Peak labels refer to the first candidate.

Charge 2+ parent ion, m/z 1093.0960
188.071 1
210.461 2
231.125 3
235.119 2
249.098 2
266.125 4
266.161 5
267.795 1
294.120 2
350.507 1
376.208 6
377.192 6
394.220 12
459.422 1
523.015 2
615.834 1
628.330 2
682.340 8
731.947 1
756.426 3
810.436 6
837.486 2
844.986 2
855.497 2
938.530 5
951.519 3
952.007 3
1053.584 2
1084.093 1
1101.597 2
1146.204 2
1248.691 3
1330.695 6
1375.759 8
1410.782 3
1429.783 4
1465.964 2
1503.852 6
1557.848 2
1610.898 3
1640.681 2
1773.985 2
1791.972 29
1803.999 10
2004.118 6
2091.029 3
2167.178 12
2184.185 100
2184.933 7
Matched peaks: 682.340 y6, 810.436 y7, 938.530 y8, 1101.597 y9, 1330.695 y11, 1791.972 y15, 266.161 b2, 394.220 b3, 628.330 b5, 756.426 b6, 855.497 b7, 1375.759 b11, 1503.852 b12, 844.986 b14(2+), 1803.999 b15, 2004.118 b17, 951.519 y16-H2O(2+), 952.007 y16-NH3(2+), 376.208 b3-H2O, 377.192 b3-NH3, 837.486 b7-H2O, 1084.093 precursor-H2O(2+), 235.119 PH internal, 266.125 HQ internal
Rank 1: KHQPHKVTQYKKGKDSLY
Match probability: 0.99
Chemical formula: C99H157N29O27
Precursor error: -1.3 ppm
Intensity explained: 46%
Bond coverage: 12 of 17
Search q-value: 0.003
Measured neutral mass: 2184.177 Da

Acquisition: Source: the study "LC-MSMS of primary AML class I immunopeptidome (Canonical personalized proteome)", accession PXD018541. Derived from Homo sapiens. No protease step here; the peptides were measured undigested. Mass spectrometer: Q Exactive HF.